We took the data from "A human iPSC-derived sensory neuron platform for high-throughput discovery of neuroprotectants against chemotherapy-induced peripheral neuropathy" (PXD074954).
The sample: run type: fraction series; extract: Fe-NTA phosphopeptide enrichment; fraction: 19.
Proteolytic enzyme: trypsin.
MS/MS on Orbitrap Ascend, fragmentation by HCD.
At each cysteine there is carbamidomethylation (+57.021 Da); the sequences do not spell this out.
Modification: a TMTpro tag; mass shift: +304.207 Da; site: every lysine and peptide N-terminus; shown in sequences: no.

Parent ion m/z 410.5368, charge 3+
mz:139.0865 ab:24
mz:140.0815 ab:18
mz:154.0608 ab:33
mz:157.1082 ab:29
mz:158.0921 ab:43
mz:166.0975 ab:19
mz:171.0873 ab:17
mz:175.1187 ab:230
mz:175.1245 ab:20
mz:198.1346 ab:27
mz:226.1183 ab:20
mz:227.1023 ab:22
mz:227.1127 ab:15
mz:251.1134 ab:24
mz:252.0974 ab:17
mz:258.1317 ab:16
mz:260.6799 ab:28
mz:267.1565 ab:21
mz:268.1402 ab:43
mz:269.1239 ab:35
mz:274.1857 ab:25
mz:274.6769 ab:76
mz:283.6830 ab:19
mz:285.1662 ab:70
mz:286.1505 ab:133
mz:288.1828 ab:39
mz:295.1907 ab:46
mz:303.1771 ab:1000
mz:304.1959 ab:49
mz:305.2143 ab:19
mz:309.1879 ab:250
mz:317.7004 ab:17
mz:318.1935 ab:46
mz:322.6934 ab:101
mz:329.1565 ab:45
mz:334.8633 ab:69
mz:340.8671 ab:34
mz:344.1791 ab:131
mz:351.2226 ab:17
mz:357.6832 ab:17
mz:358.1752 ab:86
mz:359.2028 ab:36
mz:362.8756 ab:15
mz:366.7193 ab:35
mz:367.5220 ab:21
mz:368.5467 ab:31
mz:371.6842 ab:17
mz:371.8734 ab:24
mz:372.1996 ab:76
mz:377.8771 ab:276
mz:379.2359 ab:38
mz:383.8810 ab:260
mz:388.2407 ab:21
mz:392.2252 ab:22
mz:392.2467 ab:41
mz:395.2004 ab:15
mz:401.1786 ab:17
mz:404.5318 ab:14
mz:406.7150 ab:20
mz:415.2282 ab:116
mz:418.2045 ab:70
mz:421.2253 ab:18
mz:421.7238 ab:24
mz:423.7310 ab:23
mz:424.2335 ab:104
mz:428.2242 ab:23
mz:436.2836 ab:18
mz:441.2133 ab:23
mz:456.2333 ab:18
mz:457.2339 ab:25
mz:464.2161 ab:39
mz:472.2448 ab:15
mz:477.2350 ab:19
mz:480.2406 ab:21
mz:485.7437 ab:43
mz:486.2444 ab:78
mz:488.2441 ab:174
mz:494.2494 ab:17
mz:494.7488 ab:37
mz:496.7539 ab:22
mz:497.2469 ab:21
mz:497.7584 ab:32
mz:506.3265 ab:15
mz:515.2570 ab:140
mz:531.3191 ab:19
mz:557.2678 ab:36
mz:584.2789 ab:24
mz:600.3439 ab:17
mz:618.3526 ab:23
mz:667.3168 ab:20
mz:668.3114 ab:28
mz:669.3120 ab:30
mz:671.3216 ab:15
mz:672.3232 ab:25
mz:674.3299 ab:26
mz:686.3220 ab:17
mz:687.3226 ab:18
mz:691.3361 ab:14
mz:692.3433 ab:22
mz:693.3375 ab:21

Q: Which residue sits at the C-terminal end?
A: Arginine, written R.

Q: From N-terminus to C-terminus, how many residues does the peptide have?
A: 7 amino acid residues.

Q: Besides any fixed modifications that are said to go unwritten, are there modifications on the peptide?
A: Yes, it bears phosphorylation on S3.

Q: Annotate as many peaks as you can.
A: y1 = 175.1187; y2 = 303.1771; y3 = 418.2045; y4 = 515.2570; y4^2 = 258.1317; b1 = 392.2467; b2^2 = 274.6769; b3^2 = 358.1752; b5^2 = 464.2161; y1-H2O = 157.1082; y1-NH3 = 158.0921; y2-H2O = 285.1662; y2-NH3 = 286.1505; y3-NH3 = 401.1786; y4-H2O = 497.2469; y5-H3PO4 = 584.2789; b2-NH3 = 531.3191; b3-H3PO4^2 = 309.1879; b5-H3PO4^2 = 415.2282; p-H3PO4^3 = 377.8771; p-H2O^3 = 404.5318; whole tag = 305.2143

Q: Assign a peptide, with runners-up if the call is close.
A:
1) SRS[Phospho]PDQR | 99%

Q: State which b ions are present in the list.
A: b1, b2, b3 and b5.

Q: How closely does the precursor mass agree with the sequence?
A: theoretical_mz=410.5368; error=0.0 ppm.

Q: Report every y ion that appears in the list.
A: y1, y2, y3 and y4.

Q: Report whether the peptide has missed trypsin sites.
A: The chain stayed uncut after R2, which makes 1.